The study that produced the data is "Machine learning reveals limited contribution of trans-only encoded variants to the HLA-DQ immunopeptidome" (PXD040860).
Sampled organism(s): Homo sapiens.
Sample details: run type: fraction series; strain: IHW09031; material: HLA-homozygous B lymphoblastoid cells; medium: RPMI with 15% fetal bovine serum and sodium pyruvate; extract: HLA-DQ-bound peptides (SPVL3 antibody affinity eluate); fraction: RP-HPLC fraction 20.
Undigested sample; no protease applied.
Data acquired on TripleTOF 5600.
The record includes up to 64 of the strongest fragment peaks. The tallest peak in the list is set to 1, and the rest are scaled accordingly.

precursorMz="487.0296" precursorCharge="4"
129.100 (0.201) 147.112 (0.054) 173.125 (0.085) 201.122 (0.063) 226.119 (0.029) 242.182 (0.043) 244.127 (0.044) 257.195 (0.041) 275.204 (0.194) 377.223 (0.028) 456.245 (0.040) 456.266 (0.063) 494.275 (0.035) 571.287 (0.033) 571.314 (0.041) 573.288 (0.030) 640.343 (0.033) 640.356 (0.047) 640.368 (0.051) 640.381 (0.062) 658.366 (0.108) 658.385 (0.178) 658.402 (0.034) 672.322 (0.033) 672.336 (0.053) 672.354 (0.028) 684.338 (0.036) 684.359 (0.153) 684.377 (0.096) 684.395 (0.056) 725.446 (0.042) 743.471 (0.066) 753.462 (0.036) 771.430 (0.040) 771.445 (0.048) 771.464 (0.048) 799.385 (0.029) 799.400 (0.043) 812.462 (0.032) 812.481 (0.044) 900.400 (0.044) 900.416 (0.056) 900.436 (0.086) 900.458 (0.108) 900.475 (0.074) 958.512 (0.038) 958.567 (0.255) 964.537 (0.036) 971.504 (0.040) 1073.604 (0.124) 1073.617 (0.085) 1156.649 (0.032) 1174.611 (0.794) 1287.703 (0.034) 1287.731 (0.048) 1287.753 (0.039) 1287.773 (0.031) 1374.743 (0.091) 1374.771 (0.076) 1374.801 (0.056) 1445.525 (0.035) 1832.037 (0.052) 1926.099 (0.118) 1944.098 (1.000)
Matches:
#1 IKTVESITDIRADIDKK (prob. 99%)
Modifications: none
Elemental formula: C84H149N23O29
Explained intensity: 41%
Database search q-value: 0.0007
From protein: Lysosome-associated membrane glycoprotein 1 (LAMP1, P11279)
Observed mass: 1944.089 Da
Order not fixed by the main ion series: T3-E5, I10-D15
Explained peaks: 147.11 [y1+]; 275.20 [y2+]; 958.57 [y8+]; 1073.60 [y9+]; 1174.61 [y10+]; 1287.73 [y11+]; 1374.77 [y12+]; 1832.04 [y16+]; 242.18 [b2+]; 658.39 [b6+]; 771.46 [b7+]; 494.28 [b9++]; 129.10 [y1-H2O+]; 257.20 [y2-H2O+]; 672.35 [y6-NH3+]; 1156.65 [y10-H2O+]; 640.37 [b6-H2O+]; 753.46 [b7-H2O+]; 377.22 [b7-H2O++]; 743.47 [a7+]